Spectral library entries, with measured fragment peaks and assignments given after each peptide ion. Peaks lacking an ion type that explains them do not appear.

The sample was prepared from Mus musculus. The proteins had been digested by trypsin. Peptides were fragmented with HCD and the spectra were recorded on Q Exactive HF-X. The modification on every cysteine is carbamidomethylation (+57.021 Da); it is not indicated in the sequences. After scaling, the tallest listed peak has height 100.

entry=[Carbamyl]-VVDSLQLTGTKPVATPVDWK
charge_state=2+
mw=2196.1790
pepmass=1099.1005
129.10[10] = y1-H2O
143.08[12] = b1
147.11[14] = y1
159.09[11] = imm(W)
242.15[12] = b2
312.16[8] = internal-PVD
333.19[100] = y2
357.18[13] = b3
426.20[36] = b4-H2O
444.21[33] = b4
448.22[22] = y3
539.28[44] = b5-H2O
557.29[29] = b5
644.34[65] = y5
685.35[13] = b6
745.39[16] = y6
798.43[24] = b7
816.43[16] = y7
820.95[10] = y15^2+
899.48[9] = b8
921.01[19] = y17^2+
978.53[13] = y18^2+
1012.55[48] = y9
1028.06[18] = y19^2+
1090.10[15] = precursor-H2O^2+
1090.59[58] = precursor-NH3^2+
1140.64[13] = y10
1241.69[7] = y11
1298.72[25] = y12
1399.76[34] = y13
1512.85[15] = y14
1865.01[9] = b18
Probability: 90%

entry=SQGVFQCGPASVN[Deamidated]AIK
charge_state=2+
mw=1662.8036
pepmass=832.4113
101.07[12] = imm(Q)
120.08[26] = imm(F)
129.10[20] = y1-H2O
130.09[11] = y1-NH3
147.11[30] = y1
216.10[79] = b2
260.20[18] = y2
273.12[100] = b3
276.13[21] = internal-FQ
331.23[22] = y3
344.19[64] = a4
355.16[10] = b4-NH3
372.19[46] = b4
446.26[71] = y4
491.26[10] = a5
501.25[9] = b5-H2O
519.26[13] = b5
545.33[19] = y5
564.28[10] = y11-H2O^2+
629.30[11] = b6-H2O
632.36[25] = y6
647.32[13] = b6
800.45[32] = y8
857.47[76] = y9
1000.48[10] = y10-NH3
1017.50[75] = y10
1128.54[30] = y11-NH3
1145.56[29] = y11
1292.63[80] = y12
1448.72[22] = y14
Probability: 99%

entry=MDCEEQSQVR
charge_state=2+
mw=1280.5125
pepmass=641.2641
104.05[52] = imm(M)
133.04[56] = imm(C(cam))
175.12[56] = y1
219.08[24] = a2
247.07[39] = b2
274.19[37] = y2
290.08[29] = internal-CE
402.25[14] = y3
407.11[28] = b3
419.12[13] = internal-CEE
489.28[49] = y4
509.22[28] = y8-H2O^2+
518.23[35] = y8^2+
534.16[15] = internal-DCEE
600.31[18] = y5-NH3
617.34[49] = y5
729.36[14] = y6-NH3
746.38[100] = y6
875.42[66] = y7
1035.45[64] = y8
1150.47[34] = y9
Probability: 99%